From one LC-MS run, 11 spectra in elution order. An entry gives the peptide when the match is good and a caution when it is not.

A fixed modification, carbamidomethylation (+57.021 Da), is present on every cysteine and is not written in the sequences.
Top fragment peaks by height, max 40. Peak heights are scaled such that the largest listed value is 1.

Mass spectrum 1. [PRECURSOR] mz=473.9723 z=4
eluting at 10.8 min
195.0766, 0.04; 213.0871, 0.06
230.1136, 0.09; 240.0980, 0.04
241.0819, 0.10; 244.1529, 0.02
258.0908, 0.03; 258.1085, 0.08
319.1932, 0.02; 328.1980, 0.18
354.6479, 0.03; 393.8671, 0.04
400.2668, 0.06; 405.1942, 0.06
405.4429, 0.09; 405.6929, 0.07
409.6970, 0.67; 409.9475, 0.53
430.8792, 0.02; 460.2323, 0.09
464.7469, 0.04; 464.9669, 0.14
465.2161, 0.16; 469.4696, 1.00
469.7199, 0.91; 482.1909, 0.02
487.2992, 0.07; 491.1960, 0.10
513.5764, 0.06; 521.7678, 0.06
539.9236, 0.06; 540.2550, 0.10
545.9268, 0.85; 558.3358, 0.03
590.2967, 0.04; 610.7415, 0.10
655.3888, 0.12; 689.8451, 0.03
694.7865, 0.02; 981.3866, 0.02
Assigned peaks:
y3 +PKR: 400.2668
y4 +S: 487.2992
y4++: 244.1529
y5 +A: 558.3358
y6 +P: 655.3888
y6++: 328.1980
y9++ +GSE: 464.7469
y10++ +N: 521.7678
y11++ +H: 590.2967
y11+++: 393.8671
y13++ +AQ: 689.8451
y13+++: 460.2323
y14+++ +C: 513.5764
y15+++ +P: 545.9268
y15++++: 409.6970
b2 +QE: 258.1085
y6-H2O++: 319.1932
b2-H2O: 240.0980
b2-NH3: 241.0819
b11-H2O++: 610.7415
b13-H2O++: 694.7865
a2: 230.1136
p-H2O++++: 469.4696
p-NH3++++: 469.7199
internal PC: 258.0908
y15++++ M+1: 409.9475
Likeliest peptide: QEPCAQHNGSEPASPKR
Probability: 0.99
Runners-up: none found

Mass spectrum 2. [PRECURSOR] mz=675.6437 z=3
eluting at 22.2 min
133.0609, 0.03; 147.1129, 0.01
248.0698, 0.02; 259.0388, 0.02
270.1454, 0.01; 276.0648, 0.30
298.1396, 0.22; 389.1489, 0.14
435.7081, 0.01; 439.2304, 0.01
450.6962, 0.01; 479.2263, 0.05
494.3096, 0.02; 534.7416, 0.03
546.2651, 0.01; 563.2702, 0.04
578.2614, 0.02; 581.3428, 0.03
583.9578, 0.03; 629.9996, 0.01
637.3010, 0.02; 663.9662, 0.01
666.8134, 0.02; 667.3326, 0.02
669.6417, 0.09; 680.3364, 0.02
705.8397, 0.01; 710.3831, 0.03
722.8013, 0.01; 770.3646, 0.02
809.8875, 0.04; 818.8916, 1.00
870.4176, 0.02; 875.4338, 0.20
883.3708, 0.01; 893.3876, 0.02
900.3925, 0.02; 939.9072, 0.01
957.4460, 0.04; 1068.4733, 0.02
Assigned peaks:
y1 +K: 147.1129
y4 +PHL: 494.3096
y5 +S: 581.3428
y6 +E: 710.3831
y7 +C: 870.4176
y7++: 435.7081
y8 +S: 957.4460
y8++: 479.2263
y10++ +PA: 563.2702
y12++ +RE: 705.8397
y13++ +E: 770.3646
y14++ +P: 818.8916
y14+++: 546.2651
y15++ +L: 875.4338
y15+++: 583.9578
y16+++ +C: 637.3010
b2 +DC: 276.0648
b3 +L: 389.1489
b7: 900.3925
b7++: 450.6962
b9 +PA: 1068.4733
b9++: 534.7416
b10++ +S: 578.2614
b12++ +CE: 722.8013
b15++ +SPH: 883.3708
b16++ +L: 939.9072
y14-H2O++: 809.8875
a2: 248.0698
p-H2O+++: 669.6417
internal EPA: 298.1396
internal PEREPA: 680.3364
Likeliest peptide: DCLPEREPASCESPHLK
Probability: 0.99
Runners-up: none found

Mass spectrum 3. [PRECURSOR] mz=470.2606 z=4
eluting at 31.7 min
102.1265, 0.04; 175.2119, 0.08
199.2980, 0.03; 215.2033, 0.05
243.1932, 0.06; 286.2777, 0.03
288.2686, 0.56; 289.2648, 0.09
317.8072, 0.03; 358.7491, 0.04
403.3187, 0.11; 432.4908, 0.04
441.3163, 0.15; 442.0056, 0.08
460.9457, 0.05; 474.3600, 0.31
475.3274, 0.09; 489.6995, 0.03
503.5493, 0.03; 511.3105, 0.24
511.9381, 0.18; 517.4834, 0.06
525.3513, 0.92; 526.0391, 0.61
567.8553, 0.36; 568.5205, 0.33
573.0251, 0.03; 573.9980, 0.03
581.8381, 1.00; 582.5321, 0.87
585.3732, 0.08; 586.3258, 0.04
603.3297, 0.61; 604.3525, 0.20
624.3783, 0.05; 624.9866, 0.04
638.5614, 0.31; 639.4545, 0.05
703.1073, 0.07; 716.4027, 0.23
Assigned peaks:
y6: 716.4027
y11++: 586.3258
Likeliest peptide: ERPRPASSPALLEADLR
Probability: 0.60
Runners-up: something else, probability 0.40

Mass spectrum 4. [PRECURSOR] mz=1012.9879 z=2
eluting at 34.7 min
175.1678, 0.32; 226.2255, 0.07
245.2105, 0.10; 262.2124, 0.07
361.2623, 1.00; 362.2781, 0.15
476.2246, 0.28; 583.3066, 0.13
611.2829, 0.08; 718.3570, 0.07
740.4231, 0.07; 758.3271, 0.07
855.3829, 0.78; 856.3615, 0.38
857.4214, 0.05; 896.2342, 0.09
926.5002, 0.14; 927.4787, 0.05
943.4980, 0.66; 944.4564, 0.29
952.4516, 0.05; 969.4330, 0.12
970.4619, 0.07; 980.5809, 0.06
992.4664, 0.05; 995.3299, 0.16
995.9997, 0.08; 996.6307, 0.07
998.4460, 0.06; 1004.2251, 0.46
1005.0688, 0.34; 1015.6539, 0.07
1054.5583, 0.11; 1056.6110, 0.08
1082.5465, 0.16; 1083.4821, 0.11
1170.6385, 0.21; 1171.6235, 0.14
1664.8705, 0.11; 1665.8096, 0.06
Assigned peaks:
y8: 943.4980
b5: 611.2829
Likeliest peptide: FSGYREDNIPQLEDVSR
Probability: 0.60
Runners-up: something else, probability 0.40

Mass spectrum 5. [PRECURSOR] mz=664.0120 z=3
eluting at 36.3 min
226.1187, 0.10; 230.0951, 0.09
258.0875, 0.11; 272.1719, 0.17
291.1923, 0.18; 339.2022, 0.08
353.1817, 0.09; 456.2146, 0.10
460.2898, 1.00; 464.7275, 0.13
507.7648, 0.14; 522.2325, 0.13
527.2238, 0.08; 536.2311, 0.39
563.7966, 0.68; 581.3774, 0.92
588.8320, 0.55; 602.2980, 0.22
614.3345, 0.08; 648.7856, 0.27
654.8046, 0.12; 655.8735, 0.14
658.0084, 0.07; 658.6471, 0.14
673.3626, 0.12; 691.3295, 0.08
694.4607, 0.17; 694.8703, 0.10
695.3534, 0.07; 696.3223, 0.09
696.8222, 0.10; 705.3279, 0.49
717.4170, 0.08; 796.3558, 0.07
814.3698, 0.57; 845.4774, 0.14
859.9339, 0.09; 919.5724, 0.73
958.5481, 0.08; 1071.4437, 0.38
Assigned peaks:
y2 +PR: 272.1719
y5 +PLV: 581.3774
y5++: 291.1923
y6 +L: 694.4607
y8 +PQ: 919.5724
y8++: 460.2898
y10++ +PC: 588.8320
y12++ +PD: 694.8703
b7: 814.3698
b8++ +P: 456.2146
b9 +C: 1071.4437
b9++: 536.2311
b11++ +PQ: 648.7856
b12++ +L: 705.3279
b15++ +PLV: 859.9339
b7-H2O: 796.3558
b9-H2O++: 527.2238
b12-H2O++: 696.3223
p-H2O+++: 658.0084
internal PQ: 226.1187
internal PQL: 339.2022
b12-H2O++ M+1: 696.8222
Likeliest peptide: ERQTSPDPCPQLPLVPR
Probability: 0.90
Runners-up: none found

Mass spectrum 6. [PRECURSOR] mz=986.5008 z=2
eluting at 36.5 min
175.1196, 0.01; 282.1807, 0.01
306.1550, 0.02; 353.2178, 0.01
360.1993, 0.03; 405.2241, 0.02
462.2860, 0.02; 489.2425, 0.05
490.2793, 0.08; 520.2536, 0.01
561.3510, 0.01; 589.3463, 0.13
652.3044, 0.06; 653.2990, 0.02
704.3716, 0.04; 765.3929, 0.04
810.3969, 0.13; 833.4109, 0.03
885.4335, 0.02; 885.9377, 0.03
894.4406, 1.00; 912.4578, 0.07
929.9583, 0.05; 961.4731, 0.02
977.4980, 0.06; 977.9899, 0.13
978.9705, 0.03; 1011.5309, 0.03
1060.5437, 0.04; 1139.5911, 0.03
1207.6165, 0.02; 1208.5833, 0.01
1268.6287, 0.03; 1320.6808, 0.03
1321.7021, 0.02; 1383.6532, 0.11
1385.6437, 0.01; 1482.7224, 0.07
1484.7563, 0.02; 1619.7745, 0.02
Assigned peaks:
y1 +R: 175.1196
y3 +NA: 360.1993
y4 +E: 489.2425
y5 +Y: 652.3044
y6 +L: 765.3929
y7 +F: 912.4578
y8 +V: 1011.5309
y9 +Q: 1139.5911
y10 +E: 1268.6287
y11 +D: 1383.6532
y12 +V: 1482.7224
y13 +H: 1619.7745
y13++: 810.3969
y15++ +PA: 894.4406
y16++ +A: 929.9583
b3 +LAP: 282.1807
b4 +A: 353.2178
b5 +H: 490.2793
b6 +V: 589.3463
b7 +D: 704.3716
b8 +E: 833.4109
b9 +Q: 961.4731
b10 +V: 1060.5437
b11 +F: 1207.6165
b12 +L: 1320.6808
y15-H2O++: 885.4335
y15-NH3++: 885.9377
a5: 462.2860
a6: 561.3510
p-H2O++: 977.4980
p-NH3++: 977.9899
internal PAH: 306.1550
internal PAHV: 405.2241
internal PAHVD: 520.2536
Likeliest peptide: LAPAHVDEQVFLYENAR
Probability: 0.99
Runners-up: none found

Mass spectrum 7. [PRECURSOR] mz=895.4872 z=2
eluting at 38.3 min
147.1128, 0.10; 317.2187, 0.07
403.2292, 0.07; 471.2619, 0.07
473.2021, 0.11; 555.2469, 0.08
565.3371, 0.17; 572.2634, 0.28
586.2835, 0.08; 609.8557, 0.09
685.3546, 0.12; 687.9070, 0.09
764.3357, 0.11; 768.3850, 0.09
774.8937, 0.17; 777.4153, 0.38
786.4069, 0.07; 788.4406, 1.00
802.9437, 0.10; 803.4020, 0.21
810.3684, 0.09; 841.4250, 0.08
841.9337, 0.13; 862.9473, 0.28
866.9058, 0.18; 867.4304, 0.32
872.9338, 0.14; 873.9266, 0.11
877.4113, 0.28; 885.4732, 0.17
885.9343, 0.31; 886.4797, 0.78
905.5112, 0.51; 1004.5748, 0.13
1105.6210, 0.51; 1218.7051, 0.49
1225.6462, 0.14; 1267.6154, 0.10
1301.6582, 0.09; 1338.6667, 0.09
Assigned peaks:
y1 +K: 147.1128
y3 +GL: 317.2187
y5 +FT: 565.3371
y7 +PD: 777.4153
y8 +K: 905.5112
y9 +V: 1004.5748
y10 +T: 1105.6210
y11 +I: 1218.7051
y11++: 609.8557
y13++ +GV: 687.9070
y15++ +SN: 788.4406
b5: 473.2021
b6 +V: 572.2634
b7 +I: 685.3546
b8 +T: 786.4069
b9 +V: 885.4732
b12 +KPD: 1225.6462
b6-NH3: 555.2469
b8-H2O: 768.3850
p-H2O++: 886.4797
Likeliest peptide: VDSNGVITVKPDFTGLK
Probability: 0.99
Runners-up: none found

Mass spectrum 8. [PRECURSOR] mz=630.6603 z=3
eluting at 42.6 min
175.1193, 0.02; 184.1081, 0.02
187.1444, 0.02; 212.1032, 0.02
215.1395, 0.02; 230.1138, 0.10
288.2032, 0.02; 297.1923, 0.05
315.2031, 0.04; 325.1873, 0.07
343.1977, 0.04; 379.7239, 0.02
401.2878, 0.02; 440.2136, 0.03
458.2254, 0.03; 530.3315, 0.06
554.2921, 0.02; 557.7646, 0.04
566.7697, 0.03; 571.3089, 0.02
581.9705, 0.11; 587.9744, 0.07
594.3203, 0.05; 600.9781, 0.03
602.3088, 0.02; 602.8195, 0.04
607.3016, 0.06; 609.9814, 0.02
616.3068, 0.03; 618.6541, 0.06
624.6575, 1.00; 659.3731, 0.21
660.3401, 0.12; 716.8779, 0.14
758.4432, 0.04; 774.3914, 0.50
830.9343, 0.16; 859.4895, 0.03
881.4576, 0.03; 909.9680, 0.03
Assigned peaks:
y1 +R: 175.1193
y2 +L: 288.2032
y3 +L: 401.2878
y4 +E: 530.3315
y5 +E: 659.3731
y6 +V: 758.4432
y6++: 379.7239
y7 +T: 859.4895
y10++ +KGC: 602.8195
y11++ +D: 660.3401
y12++ +L: 716.8779
y13++ +D: 774.3914
y14++ +L: 830.9343
y14+++: 554.2921
y15++ +T: 881.4576
y15+++: 587.9744
y16++ +G: 909.9680
b3 +AGT: 230.1138
b4 +L: 343.1977
b5 +D: 458.2254
b6 +L: 571.3089
b11++: 566.7697
b12++ +V: 616.3068
b3-H2O: 212.1032
b4-H2O: 325.1873
b5-H2O: 440.2136
b11-H2O++: 557.7646
b12-H2O++: 607.3016
a4: 315.2031
p-H2O+++: 624.6575
internal TL-CO: 187.1444
internal TL: 215.1395
Likeliest peptide: AGTLDLDKGCTVEELLR
Probability: 0.99
Runners-up: none found

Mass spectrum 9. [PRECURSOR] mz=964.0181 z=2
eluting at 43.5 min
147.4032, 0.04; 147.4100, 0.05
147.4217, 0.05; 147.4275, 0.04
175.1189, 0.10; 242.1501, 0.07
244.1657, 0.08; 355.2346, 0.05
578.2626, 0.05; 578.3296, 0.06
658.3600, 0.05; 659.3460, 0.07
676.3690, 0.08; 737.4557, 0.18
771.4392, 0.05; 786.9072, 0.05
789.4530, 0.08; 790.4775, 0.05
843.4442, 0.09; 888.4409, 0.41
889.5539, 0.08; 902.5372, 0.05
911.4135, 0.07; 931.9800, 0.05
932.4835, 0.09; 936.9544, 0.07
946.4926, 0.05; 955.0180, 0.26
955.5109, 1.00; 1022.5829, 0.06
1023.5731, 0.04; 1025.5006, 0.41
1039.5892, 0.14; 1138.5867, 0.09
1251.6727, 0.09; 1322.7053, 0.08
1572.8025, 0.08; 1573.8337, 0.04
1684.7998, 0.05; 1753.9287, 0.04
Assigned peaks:
y1 +R: 175.1189
y8: 888.4409
y9 +H: 1025.5006
y10 +I: 1138.5867
y11 +L: 1251.6727
y12 +A: 1322.7053
y14 +SY: 1572.8025
y14++: 786.9072
y15++ +L: 843.4442
b2 +QL: 242.1501
b3 +L: 355.2346
b6 +SYA: 676.3690
b7 +L: 789.4530
b8 +I: 902.5372
b9 +H: 1039.5892
b6-H2O: 658.3600
b6-NH3: 659.3460
b7-H2O: 771.4392
p-H2O++: 955.0180
p-NH3++: 955.5109
Likeliest peptide: QLLSYALIHPATSLEDR
Probability: 0.99
Runners-up: none found

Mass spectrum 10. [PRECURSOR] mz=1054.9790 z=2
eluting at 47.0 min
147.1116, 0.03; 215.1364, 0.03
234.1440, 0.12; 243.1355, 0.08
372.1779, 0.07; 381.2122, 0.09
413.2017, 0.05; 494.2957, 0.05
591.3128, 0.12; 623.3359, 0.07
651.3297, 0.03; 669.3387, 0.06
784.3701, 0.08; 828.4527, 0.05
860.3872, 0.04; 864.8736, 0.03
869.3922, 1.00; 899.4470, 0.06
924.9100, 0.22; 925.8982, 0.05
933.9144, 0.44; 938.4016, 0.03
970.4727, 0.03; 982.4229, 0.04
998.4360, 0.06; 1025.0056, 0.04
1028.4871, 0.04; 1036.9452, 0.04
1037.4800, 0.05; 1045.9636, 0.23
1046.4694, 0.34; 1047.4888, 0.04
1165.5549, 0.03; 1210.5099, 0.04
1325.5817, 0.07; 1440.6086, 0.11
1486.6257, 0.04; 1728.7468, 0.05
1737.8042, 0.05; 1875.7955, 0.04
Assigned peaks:
y1 +K: 147.1116
y2 +S: 234.1440
y3 +F: 381.2122
y4 +L: 494.2957
y5 +E: 623.3359
y7 +FE: 899.4470
y8 +E: 1028.4871
y9 +H: 1165.5549
y10 +C: 1325.5817
y11 +D: 1440.6086
y14 +PSI: 1737.8042
y14++: 869.3922
y15++ +E: 933.9144
y16++ +E: 998.4360
b2 +IE: 243.1355
b3 +E: 372.1779
b6 +PSI: 669.3387
b7 +D: 784.3701
b10 +CHE: 1210.5099
b12 +FE: 1486.6257
b14 +EL: 1728.7468
b14++: 864.8736
b15 +F: 1875.7955
b15++: 938.4016
y14-H2O++: 860.3872
y15-H2O++: 924.9100
b6-H2O: 651.3297
a2: 215.1364
p-H2O++: 1045.9636
p-NH3++: 1046.4694
internal PSID: 413.2017
Likeliest peptide: IEEPSIDCHEFEELFSK
Probability: 0.99
Runners-up: none found

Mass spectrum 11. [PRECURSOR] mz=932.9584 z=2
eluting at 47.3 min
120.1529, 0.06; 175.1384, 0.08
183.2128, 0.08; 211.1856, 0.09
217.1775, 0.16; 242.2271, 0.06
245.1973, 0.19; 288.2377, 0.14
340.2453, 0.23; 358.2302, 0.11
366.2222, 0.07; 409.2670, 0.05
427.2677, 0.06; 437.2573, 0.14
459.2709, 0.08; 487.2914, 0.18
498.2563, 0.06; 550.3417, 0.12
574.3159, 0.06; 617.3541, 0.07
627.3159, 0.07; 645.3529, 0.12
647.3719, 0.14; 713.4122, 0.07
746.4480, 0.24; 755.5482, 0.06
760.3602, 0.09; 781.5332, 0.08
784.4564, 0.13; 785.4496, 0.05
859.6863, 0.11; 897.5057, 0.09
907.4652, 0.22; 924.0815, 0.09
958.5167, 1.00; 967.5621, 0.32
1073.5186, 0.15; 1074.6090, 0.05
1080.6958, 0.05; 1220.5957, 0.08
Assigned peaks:
y10: 1073.5186
y11 +F: 1220.5957
b6-H2O: 627.3159
Likeliest peptide: FPLESAFDPDVGTNSLR
Probability: 0.60
Runners-up: something else, probability 0.40

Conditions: Sample details: run type: standard. Fragmentation | HCD. These are synthetic peptides, not a digest.